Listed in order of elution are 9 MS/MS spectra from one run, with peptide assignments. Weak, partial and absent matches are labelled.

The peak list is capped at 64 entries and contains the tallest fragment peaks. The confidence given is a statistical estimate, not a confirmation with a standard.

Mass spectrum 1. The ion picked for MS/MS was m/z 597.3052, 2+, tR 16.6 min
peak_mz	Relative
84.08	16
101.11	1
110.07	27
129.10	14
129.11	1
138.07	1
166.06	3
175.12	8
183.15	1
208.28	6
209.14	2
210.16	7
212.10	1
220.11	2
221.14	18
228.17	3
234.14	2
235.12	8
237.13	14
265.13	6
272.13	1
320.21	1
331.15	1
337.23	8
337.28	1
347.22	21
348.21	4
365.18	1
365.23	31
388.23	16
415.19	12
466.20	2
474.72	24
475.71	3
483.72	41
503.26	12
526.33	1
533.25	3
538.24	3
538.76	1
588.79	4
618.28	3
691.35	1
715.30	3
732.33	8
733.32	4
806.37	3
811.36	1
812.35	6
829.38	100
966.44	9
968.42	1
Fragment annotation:
y_1	175.12
y_3	388.23
y_4	503.26
y_5	618.28
y_6	732.33
y_7	829.38
y_7(2+)	415.19
y_8	966.44
y_8(2+)	483.72
y_9(2+)	533.25
b_2	228.17
b_3	365.23
b_6	691.35
y_2-17	272.13
y_6-17	715.30
y_7-18	811.36
y_7-17	812.35
y_8-18(2+)	474.72
b_2-18	210.16
b_3-18	347.22
a_1	101.11
a_3	337.23
prec-17(2+)	588.79
int. VH-28	209.14
int. PN	212.10
int. HP	235.12
int. VH	237.13
immonium K-17	84.08
immonium H	110.07
immonium R	129.11
Potential peptides: {"KVHPNDDVNR": "near certain"}

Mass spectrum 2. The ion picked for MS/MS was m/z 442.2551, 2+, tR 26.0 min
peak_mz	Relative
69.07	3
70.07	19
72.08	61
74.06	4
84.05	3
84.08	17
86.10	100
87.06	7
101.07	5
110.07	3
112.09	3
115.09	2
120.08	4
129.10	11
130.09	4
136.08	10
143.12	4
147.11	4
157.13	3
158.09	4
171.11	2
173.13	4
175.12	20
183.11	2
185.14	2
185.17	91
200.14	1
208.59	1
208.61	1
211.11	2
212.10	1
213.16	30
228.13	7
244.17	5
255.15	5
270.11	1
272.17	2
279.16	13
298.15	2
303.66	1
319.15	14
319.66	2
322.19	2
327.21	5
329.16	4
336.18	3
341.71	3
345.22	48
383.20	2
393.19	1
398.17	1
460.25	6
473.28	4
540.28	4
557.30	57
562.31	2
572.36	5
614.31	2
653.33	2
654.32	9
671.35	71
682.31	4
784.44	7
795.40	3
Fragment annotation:
y_1	175.12
y_3	345.22
y_4	460.25
y_5	557.30
y_5(2+)	279.16
y_6	671.35
y_7	784.44
b_2	213.16
b_3	327.21
y_1-17	158.09
y_5-17	540.28
y_6-18	653.33
y_6-17	654.32
a_2	185.17
int. GI-28	143.12
int. GI	171.11
int. IN-28	200.14
int. NP	212.10
int. IN	228.13
int. PDG	270.11
immonium P	70.07
immonium V	72.08
immonium L/I	86.10
immonium N	87.06
immonium R-17	112.09
Potential peptides: {"VINPDGIR": "near certain"}

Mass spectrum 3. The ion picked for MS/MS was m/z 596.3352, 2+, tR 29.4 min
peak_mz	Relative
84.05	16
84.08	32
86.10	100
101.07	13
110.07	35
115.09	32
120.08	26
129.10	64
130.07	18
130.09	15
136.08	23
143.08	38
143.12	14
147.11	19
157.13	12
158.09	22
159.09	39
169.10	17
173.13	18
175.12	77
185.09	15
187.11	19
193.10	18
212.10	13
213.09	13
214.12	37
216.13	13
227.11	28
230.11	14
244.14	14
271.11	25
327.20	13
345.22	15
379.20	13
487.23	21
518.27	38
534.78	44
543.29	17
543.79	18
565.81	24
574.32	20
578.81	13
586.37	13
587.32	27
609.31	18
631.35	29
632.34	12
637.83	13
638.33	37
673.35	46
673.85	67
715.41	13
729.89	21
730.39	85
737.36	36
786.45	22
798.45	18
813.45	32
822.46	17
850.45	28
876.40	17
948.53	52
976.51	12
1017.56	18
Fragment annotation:
y_1	175.12
y_6	518.27
y_7	631.35
y_10	948.53
b_2	244.14
b_11	1017.56
y_1-17	158.09
b_2-17	227.11
int. GTA-18	212.10
int. GTA	230.11
immonium L/I	86.10
immonium F	120.08
Potential peptides: {"SRGFLLGGTAGR": "very likely"}

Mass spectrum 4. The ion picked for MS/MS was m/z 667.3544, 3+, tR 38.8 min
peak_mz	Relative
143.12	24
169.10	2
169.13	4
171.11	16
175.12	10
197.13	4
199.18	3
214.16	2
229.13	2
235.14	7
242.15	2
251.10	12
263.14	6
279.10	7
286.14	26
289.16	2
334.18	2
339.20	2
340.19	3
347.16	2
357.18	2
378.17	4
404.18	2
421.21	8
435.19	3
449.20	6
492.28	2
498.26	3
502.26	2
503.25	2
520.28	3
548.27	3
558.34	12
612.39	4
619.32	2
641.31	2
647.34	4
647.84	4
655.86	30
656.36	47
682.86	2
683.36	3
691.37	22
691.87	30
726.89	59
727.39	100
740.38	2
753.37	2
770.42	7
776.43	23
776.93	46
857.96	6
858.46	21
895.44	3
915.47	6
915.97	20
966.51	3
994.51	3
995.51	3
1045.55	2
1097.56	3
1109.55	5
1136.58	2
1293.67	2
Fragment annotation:
y_1	175.12
y_6	558.34
y_8	770.42
y_10(2+)	492.28
y_13(2+)	655.86
y_14(2+)	691.37
y_15(2+)	726.89
y_16(2+)	776.43
y_17(2+)	857.96
y_18(2+)	915.47
b_2	171.11
b_3	286.14
b_4	449.20
b_5	548.27
b_6	619.32
y_2-17	229.13
y_10-17	966.51
y_11-17	1097.56
y_13-17	1293.67
y_13-17(2+)	647.34
y_14-17(2+)	682.86
a_2	143.12
a_4	421.21
a_5	520.28
int. AP	169.10
int. PV-28	169.13
int. PV	197.13
int. YV-28	235.14
int. VAA	242.15
int. DY-28	251.10
int. YV	263.14
int. DY	279.10
int. YVA	334.18
int. VAAP	339.20
int. DVAA	357.18
int. DYV	378.17
y_13-17(2+) isotope	647.84
y_13(2+) isotope	656.36
y_14-17(2+) isotope	683.36
y_14(2+) isotope	691.87
y_15(2+) isotope	727.39
Potential peptides: {"GIDYVAAPVMGRPDVAAAAR": "toss-up", "GLDYVAAPVMGRPDVAAAAR": "toss-up"}

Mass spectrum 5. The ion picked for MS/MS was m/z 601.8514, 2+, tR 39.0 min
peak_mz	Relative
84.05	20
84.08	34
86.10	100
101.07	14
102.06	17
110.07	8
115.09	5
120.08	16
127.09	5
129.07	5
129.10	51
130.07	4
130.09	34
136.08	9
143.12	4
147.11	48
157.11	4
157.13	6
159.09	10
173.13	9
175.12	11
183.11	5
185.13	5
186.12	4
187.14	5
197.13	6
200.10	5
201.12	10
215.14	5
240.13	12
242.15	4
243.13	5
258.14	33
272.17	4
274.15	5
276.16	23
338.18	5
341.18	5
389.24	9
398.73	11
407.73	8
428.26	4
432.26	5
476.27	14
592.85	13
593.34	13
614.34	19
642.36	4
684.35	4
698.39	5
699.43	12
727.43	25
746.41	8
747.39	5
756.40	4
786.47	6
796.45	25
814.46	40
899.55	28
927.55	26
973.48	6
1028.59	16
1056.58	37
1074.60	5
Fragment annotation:
y_1	147.11
y_2	276.16
y_3	389.24
y_4	476.27
b_4	428.26
b_5	614.34
b_6	727.43
b_7	814.46
b_7(2+)	407.73
b_9	1056.58
y_1-18	129.10
y_1-17	130.09
y_2-18	258.14
b_7-18	796.45
b_7-18(2+)	398.73
a_6	699.43
a_7	786.47
a_9	1028.59
prec-18(2+)	592.85
prec-17(2+)	593.34
int. LA-28	157.13
int. LS-28	173.13
int. LS-18	183.11
int. LA	185.13
int. LS	201.12
int. LE-28	215.14
int. LE	243.13
immonium E-18	84.05
immonium K-17	84.08
immonium L/I	86.10
immonium E	102.06
immonium W	159.09
Potential peptides: {"RLASWLSLEK": "near certain"}

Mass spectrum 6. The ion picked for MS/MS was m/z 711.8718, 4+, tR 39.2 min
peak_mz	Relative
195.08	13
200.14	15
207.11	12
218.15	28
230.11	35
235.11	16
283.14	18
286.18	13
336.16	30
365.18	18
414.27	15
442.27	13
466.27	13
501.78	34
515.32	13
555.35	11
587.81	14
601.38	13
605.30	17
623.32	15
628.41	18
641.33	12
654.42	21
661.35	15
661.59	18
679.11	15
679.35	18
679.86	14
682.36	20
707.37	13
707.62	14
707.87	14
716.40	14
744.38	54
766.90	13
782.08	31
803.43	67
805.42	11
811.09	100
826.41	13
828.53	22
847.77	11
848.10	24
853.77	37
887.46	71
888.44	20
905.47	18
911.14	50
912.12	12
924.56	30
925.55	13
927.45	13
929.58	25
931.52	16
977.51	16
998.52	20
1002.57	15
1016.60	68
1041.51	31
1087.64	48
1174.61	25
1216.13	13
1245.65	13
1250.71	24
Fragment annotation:
y_2	218.15
y_7	716.40
y_8	803.43
y_9	931.52
y_9(2+)	466.27
y_10	1002.57
y_10(2+)	501.78
y_12	1174.61
y_12(2+)	587.81
y_13	1245.65
y_13(2+)	623.32
y_14(2+)	679.86
y_16(2+)	766.90
y_18(2+)	888.44
y_20(3+)	682.36
y_22(3+)	744.38
y_23(3+)	782.08
y_24(2+)	1216.13
y_24(3+)	811.09
y_25(3+)	853.77
y_26(3+)	887.46
y_27(3+)	911.14
b_3	286.18
y_2-18	200.14
prec-18(4+)	707.37
prec-17(4+)	707.62
int. TQ	230.11
prec-17(4+) isotope	707.87
Potential peptides: {"IATQSLGELRQDSSLAGDAKSDAQALAK": "near certain"}

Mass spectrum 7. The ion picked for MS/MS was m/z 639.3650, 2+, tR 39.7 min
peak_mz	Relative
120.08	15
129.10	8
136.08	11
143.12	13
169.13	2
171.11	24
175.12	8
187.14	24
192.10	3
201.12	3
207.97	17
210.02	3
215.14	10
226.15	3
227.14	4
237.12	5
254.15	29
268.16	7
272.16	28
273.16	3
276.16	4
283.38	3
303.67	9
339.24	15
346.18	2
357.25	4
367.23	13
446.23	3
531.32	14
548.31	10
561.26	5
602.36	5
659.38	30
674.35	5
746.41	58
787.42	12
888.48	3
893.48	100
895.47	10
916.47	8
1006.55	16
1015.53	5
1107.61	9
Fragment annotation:
y_1	175.12
y_2	276.16
y_5	531.32
y_6	602.36
y_7	659.38
y_8	746.41
y_9	893.48
y_10	1006.55
y_11	1107.61
b_2	171.11
b_3	272.16
b_3-18	254.15
b_4-18	367.23
a_2	143.12
int. TI-28	187.14
int. VT	201.12
int. TI	215.14
immonium F	120.08
Potential peptides: {"VATIFSGAGVVTR": "near certain"}

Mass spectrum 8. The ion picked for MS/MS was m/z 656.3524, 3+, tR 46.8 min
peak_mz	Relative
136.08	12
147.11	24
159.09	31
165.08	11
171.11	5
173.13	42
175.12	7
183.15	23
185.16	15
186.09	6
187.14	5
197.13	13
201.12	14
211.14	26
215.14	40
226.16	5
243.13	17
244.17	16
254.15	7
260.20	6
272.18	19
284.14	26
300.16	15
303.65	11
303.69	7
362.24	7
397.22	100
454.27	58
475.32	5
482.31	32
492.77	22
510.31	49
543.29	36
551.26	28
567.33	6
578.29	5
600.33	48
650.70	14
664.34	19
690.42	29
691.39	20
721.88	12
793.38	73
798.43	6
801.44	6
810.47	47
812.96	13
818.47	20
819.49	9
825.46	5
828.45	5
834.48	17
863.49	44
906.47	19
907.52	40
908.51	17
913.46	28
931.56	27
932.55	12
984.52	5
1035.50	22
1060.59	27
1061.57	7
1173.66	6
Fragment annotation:
y_1	147.11
y_6	600.33
y_8	810.47
y_9	907.52
y_9(2+)	454.27
b_2	171.11
b_8	798.43
b_9	913.46
y_8-17(2+)	397.22
Potential peptides: {"LGKEAEGLDFPPLPGELGK": "very likely"}
Probably co-isolated: HGVQELEIELQSQLSKK [z=3] - y_3 362.24, y_4 475.32, b_5 551.26, b_6 664.34, y_6 690.42, b_7 793.38, y_7 818.47, b_8 906.47, y_8 931.56, b_9 1035.50

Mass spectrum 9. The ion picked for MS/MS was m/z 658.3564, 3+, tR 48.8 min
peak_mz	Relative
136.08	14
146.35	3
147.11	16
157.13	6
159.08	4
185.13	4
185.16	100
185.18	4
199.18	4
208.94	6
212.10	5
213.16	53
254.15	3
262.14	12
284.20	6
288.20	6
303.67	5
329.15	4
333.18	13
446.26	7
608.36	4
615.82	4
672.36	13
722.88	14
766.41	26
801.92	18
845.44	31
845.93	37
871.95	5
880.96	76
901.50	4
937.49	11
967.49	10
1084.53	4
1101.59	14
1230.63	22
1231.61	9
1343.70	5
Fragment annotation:
y_1	147.11
y_2	262.14
y_3	333.18
y_4	446.26
y_8	901.50
y_10	1101.59
y_11	1230.63
y_11(2+)	615.82
y_12(2+)	672.36
y_13(2+)	722.88
y_14(2+)	766.41
y_15(2+)	801.92
y_16(2+)	845.44
y_17(2+)	880.96
y_18(2+)	937.49
b_2	213.16
b_3	284.20
y_17-18(2+)	871.95
a_2	185.16
int. LA-28	157.13
int. AS	159.08
int. LA	185.13
y_16(2+) isotope	845.93
Potential peptides: {"VLASASTLEAEVRAELADK": "near certain"}

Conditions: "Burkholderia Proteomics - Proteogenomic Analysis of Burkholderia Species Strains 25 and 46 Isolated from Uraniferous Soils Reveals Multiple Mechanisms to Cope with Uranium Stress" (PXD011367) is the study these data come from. Organism of origin: Burkholderia sp. H5.7(2011). Sample conditions: strain: SRS-46; genome: SAMN08567954; material: cells; treatment: untreated (no uranium); dose: 0 µM uranium; time: 1 day; medium: 4 M medium with 0.04% yeast extract. Enzyme used for proteolysis: trypsin. Tandem mass spectra were obtained on Q Exactive.